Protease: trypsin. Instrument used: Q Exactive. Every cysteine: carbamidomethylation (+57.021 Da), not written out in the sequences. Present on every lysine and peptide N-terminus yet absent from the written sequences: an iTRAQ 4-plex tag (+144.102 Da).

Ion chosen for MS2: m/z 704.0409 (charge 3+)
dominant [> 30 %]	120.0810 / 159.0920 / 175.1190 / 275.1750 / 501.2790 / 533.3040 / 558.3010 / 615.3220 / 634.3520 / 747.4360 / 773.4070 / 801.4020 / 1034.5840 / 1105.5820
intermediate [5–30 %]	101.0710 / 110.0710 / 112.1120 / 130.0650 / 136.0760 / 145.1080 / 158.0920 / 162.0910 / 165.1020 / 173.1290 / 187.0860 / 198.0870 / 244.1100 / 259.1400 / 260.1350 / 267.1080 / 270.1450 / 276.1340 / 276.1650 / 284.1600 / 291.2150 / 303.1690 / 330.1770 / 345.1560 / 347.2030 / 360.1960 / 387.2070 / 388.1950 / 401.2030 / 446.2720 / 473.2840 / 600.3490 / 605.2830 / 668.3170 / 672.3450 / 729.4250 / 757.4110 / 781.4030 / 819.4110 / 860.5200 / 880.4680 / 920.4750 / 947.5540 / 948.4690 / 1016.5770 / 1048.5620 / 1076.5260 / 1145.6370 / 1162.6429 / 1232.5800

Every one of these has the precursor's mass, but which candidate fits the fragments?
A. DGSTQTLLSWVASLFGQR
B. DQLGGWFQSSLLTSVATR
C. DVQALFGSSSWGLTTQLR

Choice B, DQLGGWFQSSLLTSVATR. The counts of b and y ions that match are 3 for A, 19 for B and 3 for C.

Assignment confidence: high, 99%
Marked peaks: 101.0710 imm(Q); 120.0810 imm(F); 145.1080 whole tag; 158.0920 y1-NH3+; 159.0920 imm(W); 165.1020 y3-H2O++; 175.1190 y1+; 244.1100 internal GW; 259.1400 y2-NH3+; 260.1350 b1+; 276.1340 internal FQ; 276.1650 y2+; 330.1770 y3-NH3+; 347.2030 y3+; 360.1960 a2+; 388.1950 b2+; 446.2720 y4+; 473.2840 a3+; 501.2790 b3+; 533.3040 y5+; 558.3010 b4+; 615.3220 b5+; 634.3520 y6+; 729.4250 y7-H2O+; 747.4360 y7+; 773.4070 a6+; 801.4020 b6+; 860.5200 y8+; 920.4750 a7+; 947.5540 y9+; 948.4690 b7+; 1016.5770 y10-H2O+; 1034.5840 y10+; 1076.5260 b8+; 1162.6429 y11+; 1232.5800 b10-H2O+